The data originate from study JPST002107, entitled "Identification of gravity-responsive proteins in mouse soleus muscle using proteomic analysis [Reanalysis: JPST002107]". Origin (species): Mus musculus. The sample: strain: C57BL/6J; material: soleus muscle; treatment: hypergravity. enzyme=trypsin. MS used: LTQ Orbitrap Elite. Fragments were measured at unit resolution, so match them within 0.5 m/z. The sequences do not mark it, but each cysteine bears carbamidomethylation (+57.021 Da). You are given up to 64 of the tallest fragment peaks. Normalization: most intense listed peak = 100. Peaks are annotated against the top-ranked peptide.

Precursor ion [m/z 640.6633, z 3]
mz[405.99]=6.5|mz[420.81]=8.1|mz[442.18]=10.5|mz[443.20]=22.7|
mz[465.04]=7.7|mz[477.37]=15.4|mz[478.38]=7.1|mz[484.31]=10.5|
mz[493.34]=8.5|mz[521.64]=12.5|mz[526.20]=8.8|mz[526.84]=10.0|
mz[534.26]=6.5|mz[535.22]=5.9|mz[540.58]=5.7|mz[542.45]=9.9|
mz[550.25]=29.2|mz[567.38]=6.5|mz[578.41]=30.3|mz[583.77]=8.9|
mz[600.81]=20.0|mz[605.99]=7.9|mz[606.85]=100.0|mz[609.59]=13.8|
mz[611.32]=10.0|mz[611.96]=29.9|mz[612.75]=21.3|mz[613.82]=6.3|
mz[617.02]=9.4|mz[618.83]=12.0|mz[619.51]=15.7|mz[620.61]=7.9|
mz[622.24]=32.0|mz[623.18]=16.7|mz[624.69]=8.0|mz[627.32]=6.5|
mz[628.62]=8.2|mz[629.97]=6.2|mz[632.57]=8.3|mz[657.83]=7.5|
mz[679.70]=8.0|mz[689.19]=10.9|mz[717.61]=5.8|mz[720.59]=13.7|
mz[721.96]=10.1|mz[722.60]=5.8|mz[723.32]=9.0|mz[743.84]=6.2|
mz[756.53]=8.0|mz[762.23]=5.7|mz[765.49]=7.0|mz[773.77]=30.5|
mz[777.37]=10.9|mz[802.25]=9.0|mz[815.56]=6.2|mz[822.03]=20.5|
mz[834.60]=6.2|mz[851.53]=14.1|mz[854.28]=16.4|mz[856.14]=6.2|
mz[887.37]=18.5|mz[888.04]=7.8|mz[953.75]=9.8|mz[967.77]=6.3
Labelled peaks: 720.59 [y6], 851.53 [y7 +M], 609.59 [b6], 420.81 [b8²⁺ +CA], 721.96 [b13²⁺], 765.49 [b14²⁺ +S], 834.60 [y7-NH3]
Candidates:
  [+43.0058]-AGKPVICATQMLESMIK	toss-up, 60%
  AGK[+43.0058]PVICATQMLESMIK	long shot, 25%
  something unlisted	long shot, 15%